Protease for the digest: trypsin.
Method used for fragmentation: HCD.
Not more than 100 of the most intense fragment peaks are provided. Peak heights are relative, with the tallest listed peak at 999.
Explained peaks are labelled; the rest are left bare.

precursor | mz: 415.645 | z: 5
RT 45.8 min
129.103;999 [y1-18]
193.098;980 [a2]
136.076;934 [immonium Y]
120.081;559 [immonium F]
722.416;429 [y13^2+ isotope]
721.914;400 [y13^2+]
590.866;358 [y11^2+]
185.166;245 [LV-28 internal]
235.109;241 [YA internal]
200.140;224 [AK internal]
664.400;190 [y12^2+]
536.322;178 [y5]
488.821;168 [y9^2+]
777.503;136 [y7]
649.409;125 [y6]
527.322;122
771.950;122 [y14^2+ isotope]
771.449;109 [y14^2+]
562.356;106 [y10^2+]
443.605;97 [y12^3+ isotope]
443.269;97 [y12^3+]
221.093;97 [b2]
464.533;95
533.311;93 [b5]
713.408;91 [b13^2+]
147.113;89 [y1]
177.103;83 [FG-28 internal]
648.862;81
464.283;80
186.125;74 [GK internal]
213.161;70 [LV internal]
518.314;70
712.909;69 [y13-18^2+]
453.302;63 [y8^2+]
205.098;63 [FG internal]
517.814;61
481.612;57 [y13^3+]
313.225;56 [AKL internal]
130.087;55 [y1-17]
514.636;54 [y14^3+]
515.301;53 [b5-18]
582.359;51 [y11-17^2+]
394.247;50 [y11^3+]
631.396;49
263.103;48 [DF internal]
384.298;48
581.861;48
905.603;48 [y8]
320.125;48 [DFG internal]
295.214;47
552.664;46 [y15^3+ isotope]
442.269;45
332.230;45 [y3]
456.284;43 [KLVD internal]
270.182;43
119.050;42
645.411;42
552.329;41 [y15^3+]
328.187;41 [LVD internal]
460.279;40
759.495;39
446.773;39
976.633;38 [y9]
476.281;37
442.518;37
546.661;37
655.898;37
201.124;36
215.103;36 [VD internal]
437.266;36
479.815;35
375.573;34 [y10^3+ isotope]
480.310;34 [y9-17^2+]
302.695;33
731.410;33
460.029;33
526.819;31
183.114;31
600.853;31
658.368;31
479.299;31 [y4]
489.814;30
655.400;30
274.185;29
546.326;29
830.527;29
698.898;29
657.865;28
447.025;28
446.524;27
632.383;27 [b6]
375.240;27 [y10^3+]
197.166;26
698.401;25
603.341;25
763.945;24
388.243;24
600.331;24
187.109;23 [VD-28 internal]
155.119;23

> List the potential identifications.
GYAKLVDFGFAKKIGFGKK
Reliability: confident, 99%

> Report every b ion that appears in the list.
b2, b5, b6 and b13.

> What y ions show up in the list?
y1, y3, y4, y5, y6, y7, y8, y9, y10, y11, y12, y13, y14 and y15.

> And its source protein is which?
cGMP-dependent protein kinase 1 (PRKG1, Q13976), residues 496 to 514.